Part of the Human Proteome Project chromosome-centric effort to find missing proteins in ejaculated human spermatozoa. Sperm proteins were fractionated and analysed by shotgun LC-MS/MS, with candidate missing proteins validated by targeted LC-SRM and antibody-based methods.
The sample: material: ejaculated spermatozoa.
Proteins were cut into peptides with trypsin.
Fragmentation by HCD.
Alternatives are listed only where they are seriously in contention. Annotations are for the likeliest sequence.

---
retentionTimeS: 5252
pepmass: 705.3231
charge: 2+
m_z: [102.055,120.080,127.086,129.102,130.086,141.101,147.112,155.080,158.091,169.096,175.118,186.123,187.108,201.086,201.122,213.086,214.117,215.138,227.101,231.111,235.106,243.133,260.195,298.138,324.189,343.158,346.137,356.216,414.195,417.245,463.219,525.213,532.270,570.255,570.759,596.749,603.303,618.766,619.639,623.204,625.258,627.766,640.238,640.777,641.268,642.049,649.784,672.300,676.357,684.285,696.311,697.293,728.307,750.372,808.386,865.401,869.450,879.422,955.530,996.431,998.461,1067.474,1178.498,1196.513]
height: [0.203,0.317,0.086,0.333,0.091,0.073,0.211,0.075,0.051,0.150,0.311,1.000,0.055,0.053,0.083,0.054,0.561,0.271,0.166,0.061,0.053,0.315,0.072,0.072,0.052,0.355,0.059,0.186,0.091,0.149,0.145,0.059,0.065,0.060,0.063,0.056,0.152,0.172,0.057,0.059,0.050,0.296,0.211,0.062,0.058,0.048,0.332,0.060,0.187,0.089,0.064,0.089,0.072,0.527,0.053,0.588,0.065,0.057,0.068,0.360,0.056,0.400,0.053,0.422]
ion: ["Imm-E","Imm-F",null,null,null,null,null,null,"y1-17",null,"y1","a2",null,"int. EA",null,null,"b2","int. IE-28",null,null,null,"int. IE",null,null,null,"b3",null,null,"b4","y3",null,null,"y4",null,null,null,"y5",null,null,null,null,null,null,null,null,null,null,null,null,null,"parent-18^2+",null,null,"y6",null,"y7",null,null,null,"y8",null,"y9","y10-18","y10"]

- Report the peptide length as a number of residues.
  A total of 12 residues.

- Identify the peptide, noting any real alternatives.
  NVEAMN(deam)FADIER - confident, 99%

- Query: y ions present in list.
  y1, y3, y4, y5, y6, y7, y8, y9 and y10.

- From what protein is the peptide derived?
  Dihydrolipoyllysine-residue succinyltransferase component of 2-oxoglutarate dehydrogenase complex, mitochondrial (DLST, P36957), residues 334 to 345.

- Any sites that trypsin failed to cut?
  None were missed.